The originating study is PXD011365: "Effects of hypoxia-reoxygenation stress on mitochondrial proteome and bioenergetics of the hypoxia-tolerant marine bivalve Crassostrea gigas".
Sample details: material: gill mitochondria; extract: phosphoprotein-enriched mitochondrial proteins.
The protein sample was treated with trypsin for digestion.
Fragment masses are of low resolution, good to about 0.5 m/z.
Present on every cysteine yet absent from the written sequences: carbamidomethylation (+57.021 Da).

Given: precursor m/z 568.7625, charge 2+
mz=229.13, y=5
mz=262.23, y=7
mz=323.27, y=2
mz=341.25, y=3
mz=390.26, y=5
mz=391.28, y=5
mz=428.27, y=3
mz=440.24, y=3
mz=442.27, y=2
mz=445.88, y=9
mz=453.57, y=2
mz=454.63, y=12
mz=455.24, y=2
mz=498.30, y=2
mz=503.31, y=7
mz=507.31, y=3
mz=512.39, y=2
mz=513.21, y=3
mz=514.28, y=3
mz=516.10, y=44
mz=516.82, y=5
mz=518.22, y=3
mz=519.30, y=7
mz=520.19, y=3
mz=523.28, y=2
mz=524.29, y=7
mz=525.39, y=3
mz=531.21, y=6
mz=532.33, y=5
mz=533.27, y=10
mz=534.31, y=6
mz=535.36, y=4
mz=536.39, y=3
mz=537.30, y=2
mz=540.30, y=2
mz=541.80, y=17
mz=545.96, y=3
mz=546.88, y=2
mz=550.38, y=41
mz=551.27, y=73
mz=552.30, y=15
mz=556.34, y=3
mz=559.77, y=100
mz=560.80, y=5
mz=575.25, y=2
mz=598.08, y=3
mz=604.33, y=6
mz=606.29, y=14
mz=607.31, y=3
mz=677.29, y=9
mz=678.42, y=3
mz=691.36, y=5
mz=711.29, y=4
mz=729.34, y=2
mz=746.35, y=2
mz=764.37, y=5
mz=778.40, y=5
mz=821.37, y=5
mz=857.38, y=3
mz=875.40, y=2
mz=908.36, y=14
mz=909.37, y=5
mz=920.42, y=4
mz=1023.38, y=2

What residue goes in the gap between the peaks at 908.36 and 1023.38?
Observed difference: 115.02. Matching residue: aspartate (D). Residue mass: 115.03.

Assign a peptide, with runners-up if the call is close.
IDSGSASQESR
Est. probability: 0.99
Other possibilities: -

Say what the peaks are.
262.23 is y2 | 391.28 is y3 | 519.30 is y4 | 606.29 is y5 | 677.29 is y6 | 764.37 is y7 | 821.37 is y8 | 908.36 is y9 | 454.63 is y9^2 | 1023.38 is y10 | 229.13 is b2 | 531.21 is b6 | 875.40 is b9 | 445.88 is y9-H2O^2 | 442.27 is b5-H2O | 513.21 is b6-H2O | 729.34 is b8-NH3 | 857.38 is b9-H2O | 559.77 is prec-H2O^2 | 520.19 is y4+i | 607.31 is y5+i | 678.42 is y6+i | 909.37 is y9+i

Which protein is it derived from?
Uncharacterized protein (A0A8W8M4A4), residues 158 to 168; number of other genes with the same peptide: 2.

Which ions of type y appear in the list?
y2, y3, y4, y5, y6, y7, y8, y9 and y10.